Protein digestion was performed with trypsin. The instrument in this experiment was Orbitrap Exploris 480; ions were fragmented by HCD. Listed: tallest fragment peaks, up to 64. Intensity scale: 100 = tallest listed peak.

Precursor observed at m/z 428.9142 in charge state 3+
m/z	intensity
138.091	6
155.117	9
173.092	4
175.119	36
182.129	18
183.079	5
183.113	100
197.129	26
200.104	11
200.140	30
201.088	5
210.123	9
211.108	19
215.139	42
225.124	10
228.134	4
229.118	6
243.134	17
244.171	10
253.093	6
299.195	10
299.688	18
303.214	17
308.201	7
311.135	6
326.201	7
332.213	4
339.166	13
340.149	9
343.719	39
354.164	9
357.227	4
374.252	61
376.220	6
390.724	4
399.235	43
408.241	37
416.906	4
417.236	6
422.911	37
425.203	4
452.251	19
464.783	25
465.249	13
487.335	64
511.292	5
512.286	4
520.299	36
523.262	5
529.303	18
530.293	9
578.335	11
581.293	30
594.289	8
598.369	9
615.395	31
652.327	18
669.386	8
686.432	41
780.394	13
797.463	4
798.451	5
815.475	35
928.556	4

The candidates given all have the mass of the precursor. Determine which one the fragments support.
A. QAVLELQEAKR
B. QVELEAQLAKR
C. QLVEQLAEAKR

Best fit: B
Matched b and y ions: 4 for A, 15 for B and 5 for C.

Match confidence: 99%
Labelled peaks:
| m/z | ion |
|---|---|
| 173.092 | int EA-28 |
| 175.119 | y1 |
| 200.104 | int AQ |
| 200.140 | a2 |
| 201.088 | int EA |
| 210.123 | b2-18 |
| 211.108 | b2-17 |
| 215.139 | int EL-28 |
| 225.124 | int EL-18 |
| 228.134 | b2 |
| 229.118 | int VE |
| 243.134 | int EL |
| 244.171 | y4^2 |
| 299.688 | y5-17^2 |
| 303.214 | y2 |
| 308.201 | y5^2 |
| 339.166 | b3-18 |
| 340.149 | b3-17 |
| 343.719 | y6^2 |
| 357.227 | y3-17 |
| 374.252 | y3 |
| 399.235 | y7-18^2 |
| 408.241 | y7^2 |
| 422.911 | precursor-18^3 |
| 452.251 | b4-18 |
| 464.783 | y8^2 |
| 487.335 | y4 |
| 520.299 | y9-18^2 |
| 529.303 | y9^2 |
| 581.293 | b5-18 |
| 598.369 | y5-17 |
| 615.395 | y5 |
| 652.327 | b6-18 |
| 686.432 | y6 |
| 780.394 | b7-18 |
| 797.463 | y7-18 |
| 798.451 | y7-17 |
| 815.475 | y7 |
| 928.556 | y8 |